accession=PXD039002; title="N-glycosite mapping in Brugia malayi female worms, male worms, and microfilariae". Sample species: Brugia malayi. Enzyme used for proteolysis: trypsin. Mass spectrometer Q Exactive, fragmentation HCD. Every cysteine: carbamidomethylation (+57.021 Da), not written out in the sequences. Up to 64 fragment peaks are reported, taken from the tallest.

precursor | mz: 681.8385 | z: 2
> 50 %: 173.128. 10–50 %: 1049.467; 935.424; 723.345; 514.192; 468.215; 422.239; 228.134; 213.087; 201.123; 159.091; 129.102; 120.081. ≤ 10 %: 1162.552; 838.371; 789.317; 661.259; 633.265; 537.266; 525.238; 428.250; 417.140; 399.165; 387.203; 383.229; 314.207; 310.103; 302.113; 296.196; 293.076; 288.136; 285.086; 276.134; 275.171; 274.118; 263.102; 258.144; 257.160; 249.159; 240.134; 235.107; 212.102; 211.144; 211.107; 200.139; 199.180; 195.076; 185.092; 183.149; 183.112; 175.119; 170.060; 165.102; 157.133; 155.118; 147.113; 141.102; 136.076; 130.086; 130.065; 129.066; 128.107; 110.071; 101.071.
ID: SIINPDWDFQK 0.99
Mods: none | Monoisotopic mass: 1361.6616 Da | Precursor error: +0.6 ppm | Intensity explained: 83% | Bond coverage: 9 of 10 | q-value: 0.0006 | Protein match: Vesicle-fusing ATPase (Bma-nsf-1, A0A0K0IYW6) | Protein's organism: Brugia malayi | Precursor neutral mass: 1361.662 Da | Residues whose order the peaks leave open: S1-I2
What each peak is: y1 = 147.113, y2 = 275.171, y3 = 422.239, y4 = 537.266, y5 = 723.345, y6 = 838.371, y7 = 935.424, y7 2+ = 468.215, y8 = 1049.467, y8 2+ = 525.238, y9 = 1162.552, b2 = 201.123, b3 = 314.207, b4 = 428.250, y1-H2O = 129.102, y1-NH3 = 130.086, y2-H2O = 257.160, y2-NH3 = 258.144, b2-H2O = 183.112, b3-H2O = 296.196, a2 = 173.128, int(PD-CO) = 185.092, int(IN-CO) = 200.139, int(NP) = 212.102, int(PD) = 213.087, int(IN) = 228.134, int(DF-CO) = 235.107, int(DF) = 263.102, int(DW-CO) = 274.118, int(FQ) = 276.134, int(DW) = 302.113, int(PDW) = 399.165, int(DWD) = 417.140, int(PDWD) = 514.192, int(PDWDF) = 661.259, int(PDWDFQ) = 789.317, immonium Q = 101.071, immonium F = 120.081, immonium W = 159.091